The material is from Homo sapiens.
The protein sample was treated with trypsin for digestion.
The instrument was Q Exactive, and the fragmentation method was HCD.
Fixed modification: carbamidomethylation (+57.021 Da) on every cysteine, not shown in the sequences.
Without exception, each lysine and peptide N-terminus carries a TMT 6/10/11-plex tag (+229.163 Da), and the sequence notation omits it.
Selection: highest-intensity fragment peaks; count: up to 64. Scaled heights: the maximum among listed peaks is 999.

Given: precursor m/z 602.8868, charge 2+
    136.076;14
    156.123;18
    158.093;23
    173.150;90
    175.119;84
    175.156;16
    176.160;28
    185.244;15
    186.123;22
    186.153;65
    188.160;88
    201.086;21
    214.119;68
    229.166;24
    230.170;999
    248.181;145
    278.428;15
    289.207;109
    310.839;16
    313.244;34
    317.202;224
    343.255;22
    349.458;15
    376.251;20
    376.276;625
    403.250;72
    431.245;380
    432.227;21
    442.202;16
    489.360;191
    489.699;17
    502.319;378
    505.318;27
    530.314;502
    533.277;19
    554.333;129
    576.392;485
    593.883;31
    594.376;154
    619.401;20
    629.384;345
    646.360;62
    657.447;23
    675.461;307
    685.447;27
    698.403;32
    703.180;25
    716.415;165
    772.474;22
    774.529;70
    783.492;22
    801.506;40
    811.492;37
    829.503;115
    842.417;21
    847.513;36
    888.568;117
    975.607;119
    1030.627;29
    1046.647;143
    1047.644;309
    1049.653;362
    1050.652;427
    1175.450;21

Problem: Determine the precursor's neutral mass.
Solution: A neutral mass of 1203.759 Da follows from (m/z − 1.00728) × 2.

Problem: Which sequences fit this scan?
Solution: SNVVSLK (prob. 99%)

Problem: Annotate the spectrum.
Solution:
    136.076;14 ?
    156.123;18 ?
    158.093;23 ?
    173.150;90 ?
    175.119;84 ?
    175.156;16 ?
    176.160;28 ?
    185.244;15 ?
    186.123;22 int(NV-CO)
    186.153;65 ?
    188.160;88 ?
    201.086;21 ?
    214.119;68 int(NV)
    229.166;24 ?
    230.170;999 whole tag
    248.181;145 ?
    278.428;15 ?
    289.207;109 a1
    310.839;16 ?
    313.244;34 ?
    317.202;224 b1
    343.255;22 ?
    349.458;15 ?
    376.251;20 ?
    376.276;625 y1
    403.250;72 a2
    431.245;380 b2
    432.227;21 ?
    442.202;16 ?
    489.360;191 y2
    489.699;17 ?
    502.319;378 a3
    505.318;27 ?
    530.314;502 b3
    533.277;19 ?
    554.333;129 ?
    576.392;485 y3
    593.883;31 parent-H2O^2
    594.376;154 parent-NH3^2
    619.401;20 ?
    629.384;345 b4
    646.360;62 ?
    657.447;23 y4-H2O
    675.461;307 y4
    685.447;27 ?
    698.403;32 b5-H2O
    703.180;25 ?
    716.415;165 b5
    772.474;22 ?
    774.529;70 y5
    783.492;22 ?
    801.506;40 a6
    811.492;37 b6-H2O
    829.503;115 b6
    842.417;21 ?
    847.513;36 ?
    888.568;117 y6
    975.607;119 ?
    1030.627;29 ?
    1046.647;143 ?
    1047.644;309 ?
    1049.653;362 ?
    1050.652;427 ?
    1175.450;21 ?

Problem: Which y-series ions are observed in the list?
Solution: y1, y2, y3, y4, y5 and y6.

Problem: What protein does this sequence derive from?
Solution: Nucleolar complex protein 3 homolog (NOC3L, Q8WTT2), residues 327 to 333.

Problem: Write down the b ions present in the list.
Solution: b1, b2, b3, b4, b5 and b6.